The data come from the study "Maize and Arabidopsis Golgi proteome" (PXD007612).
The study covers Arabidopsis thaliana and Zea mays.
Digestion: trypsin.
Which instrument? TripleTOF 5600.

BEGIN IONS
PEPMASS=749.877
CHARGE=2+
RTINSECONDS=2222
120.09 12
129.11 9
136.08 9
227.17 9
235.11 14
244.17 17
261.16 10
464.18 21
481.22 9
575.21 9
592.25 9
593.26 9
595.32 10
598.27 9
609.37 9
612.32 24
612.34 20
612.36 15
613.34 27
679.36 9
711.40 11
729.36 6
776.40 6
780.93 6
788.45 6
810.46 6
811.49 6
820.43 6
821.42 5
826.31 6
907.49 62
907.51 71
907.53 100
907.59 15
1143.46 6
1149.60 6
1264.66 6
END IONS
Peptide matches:
1. YADNQPVVPWGPR - 99%
PTMs: none; Calculated mass: 1497.7365 Da; Cleavages seen: 7 of 12; Neutral mass: 1497.739 Da
Fragment ions: 136.08 (Y immonium), 235.11 (b2+), 464.18 (b4+), 575.21 (b5-NH3+), 592.25 (b5+), 595.32 (y5-NH3+), 612.32 (y5+), 711.40 (y6+), 810.46 (y7+), 907.51 (y8+), 1149.60 (y10+), 1264.66 (y11+)